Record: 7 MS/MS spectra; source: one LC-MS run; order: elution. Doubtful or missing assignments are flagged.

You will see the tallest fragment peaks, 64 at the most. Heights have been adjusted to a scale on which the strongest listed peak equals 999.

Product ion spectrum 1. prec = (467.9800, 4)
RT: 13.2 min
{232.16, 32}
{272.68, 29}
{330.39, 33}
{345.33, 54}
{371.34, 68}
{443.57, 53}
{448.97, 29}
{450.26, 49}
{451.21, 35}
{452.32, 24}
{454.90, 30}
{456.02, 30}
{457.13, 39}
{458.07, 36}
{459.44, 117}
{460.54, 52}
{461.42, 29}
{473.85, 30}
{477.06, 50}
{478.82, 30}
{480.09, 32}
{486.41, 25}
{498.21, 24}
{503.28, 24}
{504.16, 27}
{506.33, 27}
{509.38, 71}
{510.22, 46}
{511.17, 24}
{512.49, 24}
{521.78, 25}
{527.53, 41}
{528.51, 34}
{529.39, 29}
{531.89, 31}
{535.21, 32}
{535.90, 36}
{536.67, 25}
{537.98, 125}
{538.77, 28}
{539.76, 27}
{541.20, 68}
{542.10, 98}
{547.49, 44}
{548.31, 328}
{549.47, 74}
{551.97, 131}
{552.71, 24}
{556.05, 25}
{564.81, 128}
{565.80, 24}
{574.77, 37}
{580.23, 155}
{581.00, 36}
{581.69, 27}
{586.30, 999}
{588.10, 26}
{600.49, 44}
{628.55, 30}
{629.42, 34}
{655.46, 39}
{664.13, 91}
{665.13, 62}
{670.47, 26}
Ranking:
- LNDAQAPKEEDNN(+0.98)KPGK (25%)
- LNDAQAPKEEDN(+0.98)NKPGK (10%)
- LN(+0.98)DAQAPKEEDNNKPGK (5%)
These differ only in where the modification sits.
Peak labels, taking the likeliest candidate:
m/z 586.30: y16^3
m/z 548.31: y15^3
m/z 580.23: y10^2 or y16-H2O^3
m/z 542.10: b5 or y15-H2O^3
m/z 664.13: y12^2

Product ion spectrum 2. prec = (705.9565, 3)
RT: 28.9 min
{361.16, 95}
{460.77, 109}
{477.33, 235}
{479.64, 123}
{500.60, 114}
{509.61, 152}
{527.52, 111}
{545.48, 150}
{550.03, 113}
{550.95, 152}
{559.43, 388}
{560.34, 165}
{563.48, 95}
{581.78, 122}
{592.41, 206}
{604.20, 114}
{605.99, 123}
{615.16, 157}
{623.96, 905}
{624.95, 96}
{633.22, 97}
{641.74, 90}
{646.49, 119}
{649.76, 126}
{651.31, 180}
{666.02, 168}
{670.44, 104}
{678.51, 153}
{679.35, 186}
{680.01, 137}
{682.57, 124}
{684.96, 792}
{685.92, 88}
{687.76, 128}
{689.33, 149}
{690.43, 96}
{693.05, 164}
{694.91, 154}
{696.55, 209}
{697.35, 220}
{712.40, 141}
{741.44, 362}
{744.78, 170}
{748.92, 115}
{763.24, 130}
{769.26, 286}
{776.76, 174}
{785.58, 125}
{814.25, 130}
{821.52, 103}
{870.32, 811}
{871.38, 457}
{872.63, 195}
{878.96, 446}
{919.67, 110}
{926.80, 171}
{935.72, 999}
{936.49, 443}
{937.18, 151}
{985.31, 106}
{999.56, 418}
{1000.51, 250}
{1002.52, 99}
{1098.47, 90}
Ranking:
- M(+15.99)VNN(+0.98)GHSFNVEYDDSQDK (70%)
- M(+15.99)VNNGHSFN(+0.98)VEYDDSQDK (20%)
These differ only in where the modification sits.
Peak labels, taking the likeliest candidate:
m/z 935.72: y16^2
m/z 623.96: b11^2
m/z 870.32: y7
m/z 871.38: y7 isotope
m/z 999.56: y8
m/z 559.43: b10^2
m/z 1000.51: y8 isotope
m/z 477.33: y4
m/z 592.41: y5
m/z 689.33: y6-H2O
m/z 763.24: b13^2
m/z 550.03: y9^2
m/z 985.31: y17^2 or b17^2
m/z 670.44: b6
m/z 361.16: b3
m/z 1098.47: y9

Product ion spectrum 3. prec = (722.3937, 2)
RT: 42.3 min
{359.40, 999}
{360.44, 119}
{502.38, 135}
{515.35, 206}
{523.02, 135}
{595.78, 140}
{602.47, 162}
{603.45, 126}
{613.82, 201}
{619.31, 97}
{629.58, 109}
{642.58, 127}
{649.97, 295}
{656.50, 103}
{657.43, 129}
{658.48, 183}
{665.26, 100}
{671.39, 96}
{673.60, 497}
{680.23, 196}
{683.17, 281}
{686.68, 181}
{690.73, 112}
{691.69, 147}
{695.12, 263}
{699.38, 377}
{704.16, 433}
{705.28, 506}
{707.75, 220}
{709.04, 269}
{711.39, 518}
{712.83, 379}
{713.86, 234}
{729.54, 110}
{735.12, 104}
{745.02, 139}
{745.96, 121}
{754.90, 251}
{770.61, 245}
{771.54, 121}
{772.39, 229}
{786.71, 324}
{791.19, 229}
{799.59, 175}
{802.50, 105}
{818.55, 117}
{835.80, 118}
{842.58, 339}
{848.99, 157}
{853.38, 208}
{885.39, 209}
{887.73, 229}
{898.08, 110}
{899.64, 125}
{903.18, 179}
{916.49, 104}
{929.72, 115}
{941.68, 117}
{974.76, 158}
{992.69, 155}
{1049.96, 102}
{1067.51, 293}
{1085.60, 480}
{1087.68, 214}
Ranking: unidentified

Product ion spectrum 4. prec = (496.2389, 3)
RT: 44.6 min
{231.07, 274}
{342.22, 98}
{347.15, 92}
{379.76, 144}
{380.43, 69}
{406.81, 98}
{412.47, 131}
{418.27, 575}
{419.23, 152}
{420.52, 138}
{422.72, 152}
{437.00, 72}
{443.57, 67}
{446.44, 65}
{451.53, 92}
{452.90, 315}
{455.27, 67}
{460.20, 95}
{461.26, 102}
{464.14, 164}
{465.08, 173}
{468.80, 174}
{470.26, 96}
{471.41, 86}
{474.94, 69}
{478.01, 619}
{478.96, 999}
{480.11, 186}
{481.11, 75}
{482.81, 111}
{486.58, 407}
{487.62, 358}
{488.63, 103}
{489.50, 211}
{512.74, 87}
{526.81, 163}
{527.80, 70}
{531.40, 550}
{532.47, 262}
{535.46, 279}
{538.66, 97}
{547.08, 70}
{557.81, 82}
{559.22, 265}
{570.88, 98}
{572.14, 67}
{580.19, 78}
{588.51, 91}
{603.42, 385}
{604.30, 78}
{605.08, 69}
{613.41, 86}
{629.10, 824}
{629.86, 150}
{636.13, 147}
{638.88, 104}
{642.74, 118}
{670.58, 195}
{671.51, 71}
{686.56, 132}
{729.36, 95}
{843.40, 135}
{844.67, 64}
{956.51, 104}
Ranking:
- DDPSQS(+27.99)ANLLAEAK (45%)
- DDPS(+27.99)QSANLLAEAK (40%)
These differ only in where the modification sits.
Peak labels, taking the likeliest candidate:
m/z 478.96: b9^2
m/z 629.10: y12^2
m/z 418.27: y4
m/z 531.40: y5
m/z 535.46: b10^2
m/z 231.07: b2
m/z 532.47: y5 isotope
m/z 419.23: y4 isotope
m/z 379.76: y7^2
m/z 843.40: b8
m/z 686.56: y13^2
m/z 956.51: b9
m/z 570.88: b11^2
m/z 729.36: b7
m/z 347.15: y3
m/z 580.19: y11^2

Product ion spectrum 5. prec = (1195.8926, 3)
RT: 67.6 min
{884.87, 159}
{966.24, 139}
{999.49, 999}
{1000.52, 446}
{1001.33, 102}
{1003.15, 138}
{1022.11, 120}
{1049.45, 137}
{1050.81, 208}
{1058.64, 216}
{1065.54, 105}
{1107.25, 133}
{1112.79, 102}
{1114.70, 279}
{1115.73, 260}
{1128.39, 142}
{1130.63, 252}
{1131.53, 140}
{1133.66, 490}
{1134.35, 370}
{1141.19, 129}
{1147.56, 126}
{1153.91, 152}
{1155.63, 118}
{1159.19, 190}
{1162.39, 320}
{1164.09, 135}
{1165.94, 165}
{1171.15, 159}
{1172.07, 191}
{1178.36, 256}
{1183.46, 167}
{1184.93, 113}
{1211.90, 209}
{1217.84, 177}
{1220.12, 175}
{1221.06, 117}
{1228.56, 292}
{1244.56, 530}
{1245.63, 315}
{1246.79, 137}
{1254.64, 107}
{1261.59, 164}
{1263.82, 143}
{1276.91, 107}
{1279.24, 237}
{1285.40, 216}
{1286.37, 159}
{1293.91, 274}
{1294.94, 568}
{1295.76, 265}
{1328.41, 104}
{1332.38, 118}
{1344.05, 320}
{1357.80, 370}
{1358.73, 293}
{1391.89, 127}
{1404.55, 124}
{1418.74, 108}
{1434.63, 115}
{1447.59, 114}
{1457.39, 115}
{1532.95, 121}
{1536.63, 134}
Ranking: no reliable match

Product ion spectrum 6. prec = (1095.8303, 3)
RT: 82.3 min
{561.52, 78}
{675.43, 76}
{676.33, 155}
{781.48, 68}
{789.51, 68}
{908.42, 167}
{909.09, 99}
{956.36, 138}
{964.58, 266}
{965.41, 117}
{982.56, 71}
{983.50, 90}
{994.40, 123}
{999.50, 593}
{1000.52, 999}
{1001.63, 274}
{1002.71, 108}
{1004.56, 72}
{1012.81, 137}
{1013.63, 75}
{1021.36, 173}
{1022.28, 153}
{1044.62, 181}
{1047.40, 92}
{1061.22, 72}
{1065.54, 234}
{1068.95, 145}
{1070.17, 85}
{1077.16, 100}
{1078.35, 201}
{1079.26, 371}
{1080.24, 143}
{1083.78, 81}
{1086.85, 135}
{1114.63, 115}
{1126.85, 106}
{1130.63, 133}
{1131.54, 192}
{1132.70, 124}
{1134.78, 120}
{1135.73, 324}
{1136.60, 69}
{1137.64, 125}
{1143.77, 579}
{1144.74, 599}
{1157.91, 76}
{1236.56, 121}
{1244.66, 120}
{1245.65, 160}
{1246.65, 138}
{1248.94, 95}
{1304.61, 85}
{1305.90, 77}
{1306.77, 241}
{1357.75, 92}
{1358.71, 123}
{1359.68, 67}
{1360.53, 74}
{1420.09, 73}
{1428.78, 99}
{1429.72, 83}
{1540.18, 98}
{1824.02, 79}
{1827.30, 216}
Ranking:
- ADNNFNKEQQN(+0.98)AFYEILNMPNLN(+0.98)EEQR (25%)
- ADNNFNKEQQ(+0.98)NAFYEILNMPNLN(+0.98)EEQR (15%)
- ADNNFNKEQQN(+0.98)AFYEILNMPNLNEEQ(+0.98)R (5%)
- ADN(+0.98)NFNKEQQNAFYEILNMPNLN(+0.98)EEQR (5%)
These differ only in where the modification sits.
Peak labels, taking the likeliest candidate:
m/z 1000.52: y8
m/z 1143.77: b19^2
m/z 1001.63: y8 isotope
m/z 964.58: b16^2
m/z 1078.35: b18^2
m/z 1131.54: y9
m/z 1021.36: b17^2
m/z 1245.65: y10
m/z 676.33: y5 or b6
m/z 1246.65: y10 isotope
m/z 1132.70: y9 isotope
m/z 1358.71: y11
m/z 1134.78: b19-H2O^2
m/z 909.09: y22^3
m/z 1248.94: b21^2
m/z 983.50: y8-NH3
m/z 1304.61: b11
m/z 789.51: y6
m/z 1359.68: y11 isotope

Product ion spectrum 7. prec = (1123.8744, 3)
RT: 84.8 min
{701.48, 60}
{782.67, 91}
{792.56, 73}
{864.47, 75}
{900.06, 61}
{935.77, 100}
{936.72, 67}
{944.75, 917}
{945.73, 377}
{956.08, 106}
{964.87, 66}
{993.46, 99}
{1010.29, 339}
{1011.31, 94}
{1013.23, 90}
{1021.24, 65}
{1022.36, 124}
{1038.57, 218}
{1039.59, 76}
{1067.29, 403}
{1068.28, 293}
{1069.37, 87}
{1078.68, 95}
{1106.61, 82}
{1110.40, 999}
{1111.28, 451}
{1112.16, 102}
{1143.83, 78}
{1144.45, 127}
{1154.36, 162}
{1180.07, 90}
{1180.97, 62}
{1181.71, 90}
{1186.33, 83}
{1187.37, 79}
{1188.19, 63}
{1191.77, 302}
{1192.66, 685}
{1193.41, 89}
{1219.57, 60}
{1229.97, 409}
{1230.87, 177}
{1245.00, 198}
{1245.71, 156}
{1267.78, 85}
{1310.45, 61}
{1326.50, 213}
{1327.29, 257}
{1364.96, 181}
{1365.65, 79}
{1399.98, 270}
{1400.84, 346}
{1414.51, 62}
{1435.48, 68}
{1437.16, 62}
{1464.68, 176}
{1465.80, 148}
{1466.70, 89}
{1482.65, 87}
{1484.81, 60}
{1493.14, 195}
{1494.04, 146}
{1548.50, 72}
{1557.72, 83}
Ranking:
- EQQN(+0.98)AFYEILNMPNLNEEQRN(+0.98)GFIQSLK (40%)
- EQ(+0.98)QNAFYEILNMPNLNEEQRN(+0.98)GFIQSLK (15%)
- EQQ(+0.98)NAFYEILNMPNLNEEQRN(+0.98)GFIQSLK (15%)
These differ only in where the modification sits.
Peak labels, taking the likeliest candidate:
m/z 944.75: y16^2
m/z 1067.29: y18^2
m/z 1010.29: y17^2
m/z 1191.77: y10
m/z 1399.98: y23^2
m/z 1038.57: y26^3
m/z 1326.50: y22^2
m/z 1245.00: y21^2
m/z 1493.14: y25^2
m/z 1464.68: b12-H2O
m/z 1154.36: b19^2
m/z 1465.80: b12-H2O isotope
m/z 993.46: b8-H2O
m/z 782.67: y13^2
m/z 1180.07: y20^2
m/z 1482.65: b12
m/z 864.47: b7-H2O
m/z 792.56: y7
m/z 1435.48: y24^2
m/z 1219.57: b10-H2O

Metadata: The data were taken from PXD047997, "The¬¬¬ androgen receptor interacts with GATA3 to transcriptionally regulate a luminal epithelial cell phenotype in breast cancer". This one is from Homo sapiens. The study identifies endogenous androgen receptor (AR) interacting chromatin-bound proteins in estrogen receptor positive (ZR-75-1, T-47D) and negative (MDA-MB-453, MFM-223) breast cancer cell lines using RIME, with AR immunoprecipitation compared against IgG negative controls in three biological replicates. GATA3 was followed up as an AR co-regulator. Experimental condition: material: breast cancer cell line chromatin; extract: chromatin immunoprecipitation (RIME). The peptides come from proteins digested with trypsin. Fragmentation by CID; spectra measured on LTQ Orbitrap Velos. Fragment masses are of low resolution, good to about 0.5 m/z.